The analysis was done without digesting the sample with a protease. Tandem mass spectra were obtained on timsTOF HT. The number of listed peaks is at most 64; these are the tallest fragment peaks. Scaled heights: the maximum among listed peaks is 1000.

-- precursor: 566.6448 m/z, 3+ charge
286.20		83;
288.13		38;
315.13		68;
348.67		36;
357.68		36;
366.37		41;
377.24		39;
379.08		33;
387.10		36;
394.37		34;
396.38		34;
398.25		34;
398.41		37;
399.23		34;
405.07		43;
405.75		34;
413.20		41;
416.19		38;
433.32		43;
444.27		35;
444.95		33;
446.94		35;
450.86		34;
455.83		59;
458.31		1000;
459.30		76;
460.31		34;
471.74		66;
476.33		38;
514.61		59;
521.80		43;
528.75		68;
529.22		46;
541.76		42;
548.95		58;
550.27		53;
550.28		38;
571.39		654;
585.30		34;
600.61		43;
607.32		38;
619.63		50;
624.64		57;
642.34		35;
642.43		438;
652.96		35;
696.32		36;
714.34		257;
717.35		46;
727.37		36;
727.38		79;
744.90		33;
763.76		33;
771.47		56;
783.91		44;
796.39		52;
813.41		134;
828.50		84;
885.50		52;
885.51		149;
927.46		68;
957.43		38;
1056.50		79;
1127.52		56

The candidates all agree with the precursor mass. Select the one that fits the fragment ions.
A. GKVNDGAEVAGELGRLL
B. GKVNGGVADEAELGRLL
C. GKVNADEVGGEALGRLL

The answer is GKVNADEVGGEALGRLL, option C.

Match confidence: very high, 99%
Assigned peaks: y5^2 (286.20), b7-18^2 (348.67), b7^2 (357.68), y7-18^2 (377.24), b4 (399.23), y8-18^2 (405.75), y4 (458.31), b11^2 (528.75), y5 (571.39), b6 (585.30), y6 (642.43), b7-18 (696.32), b7 (714.34), b15^2 (727.38), y7 (771.47), b16^2 (783.91), b8-17 (796.39), b8 (813.41), y8 (828.50), y9 (885.51), b10 (927.46), b11 (1056.50), b12 (1127.52)